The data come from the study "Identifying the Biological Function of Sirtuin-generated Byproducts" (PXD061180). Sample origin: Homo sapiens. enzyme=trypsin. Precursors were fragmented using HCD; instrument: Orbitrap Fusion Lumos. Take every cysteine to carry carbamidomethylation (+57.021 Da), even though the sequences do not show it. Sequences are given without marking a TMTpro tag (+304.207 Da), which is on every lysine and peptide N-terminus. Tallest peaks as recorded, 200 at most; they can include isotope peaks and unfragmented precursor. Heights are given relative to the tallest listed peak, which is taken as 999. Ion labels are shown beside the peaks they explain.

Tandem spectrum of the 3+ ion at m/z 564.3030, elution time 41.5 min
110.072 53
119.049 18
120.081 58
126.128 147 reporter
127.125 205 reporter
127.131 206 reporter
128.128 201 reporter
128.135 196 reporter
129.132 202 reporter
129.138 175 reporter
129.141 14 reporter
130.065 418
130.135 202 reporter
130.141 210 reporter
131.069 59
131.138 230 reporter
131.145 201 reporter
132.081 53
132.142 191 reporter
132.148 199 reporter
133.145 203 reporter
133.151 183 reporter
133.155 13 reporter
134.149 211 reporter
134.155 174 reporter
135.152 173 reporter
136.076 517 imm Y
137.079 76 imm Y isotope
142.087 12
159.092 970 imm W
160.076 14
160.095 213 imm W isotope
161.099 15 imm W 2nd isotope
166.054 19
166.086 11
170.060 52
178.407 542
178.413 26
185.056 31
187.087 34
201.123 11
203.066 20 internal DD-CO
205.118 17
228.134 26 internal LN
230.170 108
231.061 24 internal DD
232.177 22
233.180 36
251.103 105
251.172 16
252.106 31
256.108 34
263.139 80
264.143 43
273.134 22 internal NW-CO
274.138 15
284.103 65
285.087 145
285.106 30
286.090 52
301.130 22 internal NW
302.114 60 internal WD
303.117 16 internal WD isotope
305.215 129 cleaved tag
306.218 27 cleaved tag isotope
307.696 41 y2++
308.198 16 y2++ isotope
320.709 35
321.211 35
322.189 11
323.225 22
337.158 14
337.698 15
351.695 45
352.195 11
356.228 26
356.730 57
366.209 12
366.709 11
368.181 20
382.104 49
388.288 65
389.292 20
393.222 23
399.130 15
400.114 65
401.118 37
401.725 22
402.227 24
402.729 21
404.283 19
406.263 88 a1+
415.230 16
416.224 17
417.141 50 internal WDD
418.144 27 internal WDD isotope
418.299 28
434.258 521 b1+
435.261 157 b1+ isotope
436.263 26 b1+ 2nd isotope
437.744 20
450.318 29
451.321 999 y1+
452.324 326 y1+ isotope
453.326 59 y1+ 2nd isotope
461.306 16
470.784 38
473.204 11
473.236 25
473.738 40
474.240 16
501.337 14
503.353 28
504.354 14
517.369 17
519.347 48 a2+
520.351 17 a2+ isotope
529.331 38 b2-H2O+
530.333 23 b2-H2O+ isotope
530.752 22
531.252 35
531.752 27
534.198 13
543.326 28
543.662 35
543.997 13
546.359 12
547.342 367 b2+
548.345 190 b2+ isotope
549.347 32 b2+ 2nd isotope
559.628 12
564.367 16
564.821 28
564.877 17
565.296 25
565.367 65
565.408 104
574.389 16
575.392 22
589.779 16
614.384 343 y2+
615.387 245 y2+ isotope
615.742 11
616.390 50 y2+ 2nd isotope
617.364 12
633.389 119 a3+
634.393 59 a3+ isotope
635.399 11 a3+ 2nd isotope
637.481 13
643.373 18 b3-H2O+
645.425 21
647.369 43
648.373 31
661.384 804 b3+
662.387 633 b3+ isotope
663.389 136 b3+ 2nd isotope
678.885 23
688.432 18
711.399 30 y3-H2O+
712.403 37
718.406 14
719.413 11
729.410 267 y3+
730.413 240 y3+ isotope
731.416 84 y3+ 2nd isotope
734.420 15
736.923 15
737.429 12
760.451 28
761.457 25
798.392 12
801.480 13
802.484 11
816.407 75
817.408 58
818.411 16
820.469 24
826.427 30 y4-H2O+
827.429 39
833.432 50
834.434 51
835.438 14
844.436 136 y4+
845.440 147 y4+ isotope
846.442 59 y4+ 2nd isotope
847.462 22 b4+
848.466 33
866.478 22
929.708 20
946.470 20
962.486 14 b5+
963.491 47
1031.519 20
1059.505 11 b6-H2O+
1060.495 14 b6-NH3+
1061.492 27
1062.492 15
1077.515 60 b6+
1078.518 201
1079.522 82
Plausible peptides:
* ELNWDDYK, 0.99
Modifications: only the fixed ones; Formula: C65[13C]14H117N13[15N]4O23; Calculated monoisotopic mass: 1689.8859 Da; Share of listed intensity explained: 71%; Source protein: Glycerol-3-phosphate dehydrogenase, mitochondrial (GPD2, P43304); Position in protein: 580-587; Order not shown by the fragments: none